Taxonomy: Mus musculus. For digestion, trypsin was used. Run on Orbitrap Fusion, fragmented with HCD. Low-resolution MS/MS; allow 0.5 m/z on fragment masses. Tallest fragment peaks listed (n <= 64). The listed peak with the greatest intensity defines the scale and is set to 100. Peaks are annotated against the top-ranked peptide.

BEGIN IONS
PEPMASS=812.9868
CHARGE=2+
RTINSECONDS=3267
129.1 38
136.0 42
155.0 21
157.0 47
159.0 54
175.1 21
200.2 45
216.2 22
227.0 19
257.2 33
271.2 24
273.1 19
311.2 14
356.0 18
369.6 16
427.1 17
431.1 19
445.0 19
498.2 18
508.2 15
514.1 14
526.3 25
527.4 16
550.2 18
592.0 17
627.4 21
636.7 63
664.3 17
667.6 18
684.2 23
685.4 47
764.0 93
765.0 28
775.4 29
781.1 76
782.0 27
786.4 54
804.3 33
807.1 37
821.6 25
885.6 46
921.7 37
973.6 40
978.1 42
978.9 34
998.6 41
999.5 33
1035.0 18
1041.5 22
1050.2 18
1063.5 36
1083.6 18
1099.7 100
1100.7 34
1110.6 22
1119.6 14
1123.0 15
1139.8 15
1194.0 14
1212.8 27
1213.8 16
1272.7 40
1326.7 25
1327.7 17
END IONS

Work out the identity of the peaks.
129.1 = b2+ | 200.2 = b3+ | 271.2 = a4+ | 508.2 = b6-H2O+ | 526.3 = b6+ | 627.4 = b7+ | 685.4 = y6+ | 786.4 = y7+ | 804.3 = precursor-H2O++ | 885.6 = y8+ | 998.6 = y9+ | 999.5 = y9+ isotope | 1099.7 = y10+ | 1100.7 = y10+ isotope | 1212.8 = y11+ | 1213.8 = y11+ isotope | 1326.7 = y12+ | 1327.7 = y12+ isotope

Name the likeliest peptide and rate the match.
GAAVNLTLVTPEKAIK (firm)

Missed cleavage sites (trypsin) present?
No cut occurred after K13, so the count is 1.